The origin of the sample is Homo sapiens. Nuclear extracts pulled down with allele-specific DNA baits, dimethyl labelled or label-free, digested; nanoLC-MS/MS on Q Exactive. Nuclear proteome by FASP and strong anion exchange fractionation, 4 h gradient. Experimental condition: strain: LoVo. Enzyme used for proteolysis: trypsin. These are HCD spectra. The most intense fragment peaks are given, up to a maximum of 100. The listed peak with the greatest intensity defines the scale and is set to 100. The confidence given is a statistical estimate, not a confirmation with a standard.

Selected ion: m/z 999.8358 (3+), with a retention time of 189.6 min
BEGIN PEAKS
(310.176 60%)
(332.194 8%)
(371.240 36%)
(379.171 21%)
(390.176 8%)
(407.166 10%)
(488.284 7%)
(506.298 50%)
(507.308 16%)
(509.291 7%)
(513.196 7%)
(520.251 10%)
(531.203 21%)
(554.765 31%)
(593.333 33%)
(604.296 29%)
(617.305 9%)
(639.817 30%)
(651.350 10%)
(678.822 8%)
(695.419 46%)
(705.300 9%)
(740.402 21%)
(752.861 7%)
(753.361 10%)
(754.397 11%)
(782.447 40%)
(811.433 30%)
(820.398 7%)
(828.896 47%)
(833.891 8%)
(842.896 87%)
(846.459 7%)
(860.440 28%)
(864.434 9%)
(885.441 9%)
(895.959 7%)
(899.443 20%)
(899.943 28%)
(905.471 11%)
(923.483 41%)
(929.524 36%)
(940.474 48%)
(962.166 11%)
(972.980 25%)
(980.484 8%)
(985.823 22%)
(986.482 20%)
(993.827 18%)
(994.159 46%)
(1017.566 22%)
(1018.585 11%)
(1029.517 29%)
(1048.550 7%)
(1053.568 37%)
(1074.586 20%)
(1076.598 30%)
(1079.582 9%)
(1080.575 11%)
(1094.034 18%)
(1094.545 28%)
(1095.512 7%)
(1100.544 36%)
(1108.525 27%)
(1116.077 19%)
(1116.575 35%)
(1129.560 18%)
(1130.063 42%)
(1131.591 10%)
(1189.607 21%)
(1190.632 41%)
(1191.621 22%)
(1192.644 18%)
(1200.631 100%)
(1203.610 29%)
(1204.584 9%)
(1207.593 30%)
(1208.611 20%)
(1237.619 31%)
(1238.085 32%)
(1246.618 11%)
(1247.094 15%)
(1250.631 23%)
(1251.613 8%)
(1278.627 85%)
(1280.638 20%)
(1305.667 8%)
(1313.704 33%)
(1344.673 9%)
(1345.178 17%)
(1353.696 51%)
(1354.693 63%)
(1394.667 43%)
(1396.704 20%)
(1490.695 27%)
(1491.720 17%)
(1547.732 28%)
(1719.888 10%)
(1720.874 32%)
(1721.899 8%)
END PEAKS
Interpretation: DDHTSRPLWVAPDGHIFLEAFSPVYK (very strong)
Modifications: none; Chemical formula: C140H201N35O39; Precursor mass error: +1.2 ppm; Share of listed intensity explained: 52%; Cleavages seen: 14 of 25; Protein's organism: Homo sapiens; Stretches of unproven order: D1-W9, P12-D13, P23-V24, Y25-K26
Interpreted peaks: 310.176 = y2; 407.166 = internal PDGH; 506.298 = y4; 520.251 = internal PDGHI; 554.765 = b9++; 593.333 = y5; 604.296 = b10++; 639.817 = b11++; 740.402 = y6; 754.397 = y13++; 811.433 = y7; 833.891 = b15-H2O++; 842.896 = b15++; 860.440 = y15++; 895.959 = y16++; 899.443 = b16++; 899.943 = b16++ isotope; 940.474 = y8; 972.980 = b17++; 993.827 = p-H2O+++; 994.159 = p-NH3+++; 1029.517 = b18++; 1053.568 = y9; 1094.034 = b19++; 1094.545 = b19++ isotope; 1108.525 = b9; 1129.560 = b20++; 1130.063 = b20++ isotope; 1200.631 = y10; 1207.593 = b10; 1237.619 = b22-H2O++; 1238.085 = b22-NH3++; 1246.618 = b22++; 1250.631 = a11; 1278.627 = b11; 1313.704 = y11; 1344.673 = b24++; 1345.178 = b24++ isotope; 1490.695 = b13; 1547.732 = b14; 1719.888 = y15